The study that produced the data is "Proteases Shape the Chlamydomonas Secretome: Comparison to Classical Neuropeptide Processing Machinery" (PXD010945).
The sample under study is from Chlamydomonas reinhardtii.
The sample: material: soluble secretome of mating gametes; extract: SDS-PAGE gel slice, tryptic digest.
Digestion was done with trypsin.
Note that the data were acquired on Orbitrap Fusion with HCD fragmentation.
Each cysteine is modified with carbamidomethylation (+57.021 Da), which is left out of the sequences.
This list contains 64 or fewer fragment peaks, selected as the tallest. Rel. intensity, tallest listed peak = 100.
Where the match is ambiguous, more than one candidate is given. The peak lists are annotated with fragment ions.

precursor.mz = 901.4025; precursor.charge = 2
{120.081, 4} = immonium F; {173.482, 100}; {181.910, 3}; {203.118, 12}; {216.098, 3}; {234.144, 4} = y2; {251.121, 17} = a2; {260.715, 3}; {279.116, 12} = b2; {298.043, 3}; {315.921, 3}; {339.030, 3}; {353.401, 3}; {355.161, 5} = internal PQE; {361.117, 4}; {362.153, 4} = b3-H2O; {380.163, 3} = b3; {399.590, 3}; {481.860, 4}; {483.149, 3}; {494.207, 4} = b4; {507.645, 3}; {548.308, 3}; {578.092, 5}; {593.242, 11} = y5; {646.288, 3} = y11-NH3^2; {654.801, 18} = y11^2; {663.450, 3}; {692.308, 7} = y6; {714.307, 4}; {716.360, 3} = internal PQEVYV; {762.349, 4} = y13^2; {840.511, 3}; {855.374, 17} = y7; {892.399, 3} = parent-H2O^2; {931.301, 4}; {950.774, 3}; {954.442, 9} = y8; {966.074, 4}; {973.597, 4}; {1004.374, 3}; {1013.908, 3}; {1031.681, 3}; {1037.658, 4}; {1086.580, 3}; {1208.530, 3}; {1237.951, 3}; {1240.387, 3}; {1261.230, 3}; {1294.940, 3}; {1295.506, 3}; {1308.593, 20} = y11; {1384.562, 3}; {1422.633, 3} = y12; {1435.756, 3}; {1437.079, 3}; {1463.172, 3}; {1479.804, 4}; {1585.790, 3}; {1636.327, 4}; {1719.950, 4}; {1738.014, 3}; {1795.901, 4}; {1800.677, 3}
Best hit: FMTNPQEVYVDDESK
Est. probability: 99%
Formula: C78H116N18O29S
Error: +1.6 ppm
Matched intensity: 37%
Bonds covered: 8 of 14
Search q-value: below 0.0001
Source protein: RNA helicase (CHLRE_17g719000v5, A8JIJ1)
Species: Chlamydomonas reinhardtii